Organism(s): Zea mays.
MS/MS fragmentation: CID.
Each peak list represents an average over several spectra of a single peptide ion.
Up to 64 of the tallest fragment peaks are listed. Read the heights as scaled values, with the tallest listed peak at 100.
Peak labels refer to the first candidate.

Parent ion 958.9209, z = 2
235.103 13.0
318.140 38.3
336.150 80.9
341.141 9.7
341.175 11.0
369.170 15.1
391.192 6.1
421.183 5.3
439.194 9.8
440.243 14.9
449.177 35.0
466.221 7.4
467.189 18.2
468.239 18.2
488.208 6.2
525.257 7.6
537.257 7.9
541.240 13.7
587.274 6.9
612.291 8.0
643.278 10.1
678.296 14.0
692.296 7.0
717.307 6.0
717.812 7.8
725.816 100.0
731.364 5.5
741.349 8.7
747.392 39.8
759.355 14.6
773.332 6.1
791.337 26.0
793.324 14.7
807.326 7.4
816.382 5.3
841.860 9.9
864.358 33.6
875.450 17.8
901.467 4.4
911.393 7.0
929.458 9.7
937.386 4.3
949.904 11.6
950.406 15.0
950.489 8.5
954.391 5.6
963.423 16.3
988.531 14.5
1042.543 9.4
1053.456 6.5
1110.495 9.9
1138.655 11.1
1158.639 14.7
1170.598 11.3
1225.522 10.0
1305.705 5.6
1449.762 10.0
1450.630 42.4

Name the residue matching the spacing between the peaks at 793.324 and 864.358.
The two peaks differ by 71.034; this matches alanine (A), residue mass 71.037.

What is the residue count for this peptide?
Its length is 16 residues.

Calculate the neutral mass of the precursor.
Evaluating 2 × (m/z − 1.00728) gives 1915.827 Da.

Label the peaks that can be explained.
235.103 -> b(2), 318.140 -> b(3)-H2O, 336.150 -> b(3), 341.141 -> internal PQD, 421.183 -> internal ADHP, 439.194 -> a(4), 449.177 -> b(4)-H2O, 467.189 -> b(4), 488.208 -> internal PQDF, 541.240 -> y(4), 587.274 -> internal PQDFV, 678.296 -> y(5), 692.296 -> b(6), 717.307 -> y(12)-NH3++, 717.812 -> y(12)-NH3++ isotope, 725.816 -> y(12)++, 791.337 -> y(13)++, 793.324 -> y(6), 807.326 -> b(7), 841.860 -> y(14)++, 864.358 -> y(7), 949.904 -> parent-H2O++, 950.406 -> parent-NH3++, 954.391 -> b(8), 963.423 -> y(8), 1053.456 -> b(9), 1110.495 -> y(9), 1225.522 -> y(10), 1450.630 -> y(12)

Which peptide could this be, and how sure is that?
SFTMPQDFVADHPFMF (99%)

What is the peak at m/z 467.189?
The ion observed at m/z 467.189 is b(4). It represents the first 4 residues (SFTM), charge 1+.

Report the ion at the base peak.
m/z 725.816 corresponds to y(12)++, i.e. the last 12 residues (PQDFVADHPFMF), charge 2+.

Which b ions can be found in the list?
b2, b3, b4, b6, b7, b8 and b9.

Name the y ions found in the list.
y4, y5, y6, y7, y8, y9, y10, y12, y13 and y14.